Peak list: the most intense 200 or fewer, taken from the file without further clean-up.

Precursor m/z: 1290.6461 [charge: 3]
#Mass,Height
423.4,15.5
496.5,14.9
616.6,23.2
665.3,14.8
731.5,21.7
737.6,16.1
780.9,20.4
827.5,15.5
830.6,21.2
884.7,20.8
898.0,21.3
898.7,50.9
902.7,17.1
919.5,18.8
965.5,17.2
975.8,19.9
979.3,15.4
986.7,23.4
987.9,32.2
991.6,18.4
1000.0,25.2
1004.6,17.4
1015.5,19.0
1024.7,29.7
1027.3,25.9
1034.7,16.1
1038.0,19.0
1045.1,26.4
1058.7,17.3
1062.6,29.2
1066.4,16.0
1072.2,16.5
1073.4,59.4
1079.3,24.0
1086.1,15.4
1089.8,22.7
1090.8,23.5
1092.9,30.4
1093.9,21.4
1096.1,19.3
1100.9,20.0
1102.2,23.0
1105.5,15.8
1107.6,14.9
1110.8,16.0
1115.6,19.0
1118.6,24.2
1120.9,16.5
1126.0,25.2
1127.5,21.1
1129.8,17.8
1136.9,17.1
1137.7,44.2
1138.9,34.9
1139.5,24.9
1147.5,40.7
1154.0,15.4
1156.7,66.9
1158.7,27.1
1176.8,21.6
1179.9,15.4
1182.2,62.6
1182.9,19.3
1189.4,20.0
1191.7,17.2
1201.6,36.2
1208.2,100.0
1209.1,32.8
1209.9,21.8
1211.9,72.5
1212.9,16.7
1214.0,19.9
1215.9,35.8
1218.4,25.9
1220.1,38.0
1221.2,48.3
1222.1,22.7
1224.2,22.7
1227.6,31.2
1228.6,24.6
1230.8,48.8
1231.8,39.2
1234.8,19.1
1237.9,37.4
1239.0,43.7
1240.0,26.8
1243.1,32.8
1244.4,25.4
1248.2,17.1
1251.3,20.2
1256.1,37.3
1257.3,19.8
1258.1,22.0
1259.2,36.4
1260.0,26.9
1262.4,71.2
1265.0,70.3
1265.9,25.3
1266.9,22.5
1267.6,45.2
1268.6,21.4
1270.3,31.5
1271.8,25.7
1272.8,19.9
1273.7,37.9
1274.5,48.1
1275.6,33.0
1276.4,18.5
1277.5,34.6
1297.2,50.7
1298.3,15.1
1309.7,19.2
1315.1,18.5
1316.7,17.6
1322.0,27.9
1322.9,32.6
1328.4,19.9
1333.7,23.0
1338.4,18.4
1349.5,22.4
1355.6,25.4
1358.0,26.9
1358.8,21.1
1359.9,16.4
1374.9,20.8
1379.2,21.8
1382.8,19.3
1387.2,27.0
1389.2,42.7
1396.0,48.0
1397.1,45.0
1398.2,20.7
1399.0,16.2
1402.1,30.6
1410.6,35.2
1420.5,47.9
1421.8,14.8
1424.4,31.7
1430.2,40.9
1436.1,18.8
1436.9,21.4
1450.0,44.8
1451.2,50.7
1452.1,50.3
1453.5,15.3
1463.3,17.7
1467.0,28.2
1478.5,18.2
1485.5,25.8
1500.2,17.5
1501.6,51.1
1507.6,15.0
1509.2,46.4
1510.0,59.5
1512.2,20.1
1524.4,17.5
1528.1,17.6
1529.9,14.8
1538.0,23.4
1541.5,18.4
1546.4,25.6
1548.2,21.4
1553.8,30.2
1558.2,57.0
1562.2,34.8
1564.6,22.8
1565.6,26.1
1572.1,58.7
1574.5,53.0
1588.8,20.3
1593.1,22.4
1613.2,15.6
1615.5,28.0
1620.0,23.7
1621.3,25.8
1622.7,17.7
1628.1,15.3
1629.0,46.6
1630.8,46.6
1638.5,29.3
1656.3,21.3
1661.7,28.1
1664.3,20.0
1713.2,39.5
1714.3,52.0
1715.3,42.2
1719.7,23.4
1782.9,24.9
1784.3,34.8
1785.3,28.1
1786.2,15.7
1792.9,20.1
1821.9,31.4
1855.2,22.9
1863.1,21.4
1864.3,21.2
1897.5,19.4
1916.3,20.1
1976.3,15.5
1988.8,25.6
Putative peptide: SSTYKPDGTSIAIQYGTGQMAGFLSTDYVTIGDVVVK (prob. 90%)
Formula: C172H269N41O58S
Precursor mass error: +2.2 ppm
Share of listed intensity explained: 12%
Bonds covered: 13 of 36
From protein: Peptidase A1 domain-containing protein (SELMODRAFT_166719, D8QZN2)
Protein's organism: Selaginella moellendorffii
Labelled peaks: 616.6 is y6, 830.6 is y8, 1024.7 is b10, 1092.9 is y10, 1093.9 is y10 13C, 1129.8 is y22++, 1137.7 is b11, 1138.9 is b11 13C, 1322.0 is b13, 1396.0 is y13, 1397.1 is y13 13C, 1450.0 is b14, 1451.2 is b14 13C, 1509.2 is y14, 1546.4 is y30++, 1628.1 is b31++, 1656.3 is y15 or b32++, 1713.2 is y16, 1784.3 is y17, 1785.3 is y17 13C

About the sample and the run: Sample origin: Selaginella moellendorffii. Experimental condition: run type: fraction series; material: green tissue; extract: native protein extract, size exclusion chromatography; fraction: SEC fraction 30. Protease: trypsin. The instrument used was Orbitrap Fusion Lumos. Fragment tolerance: 0.5 m/z.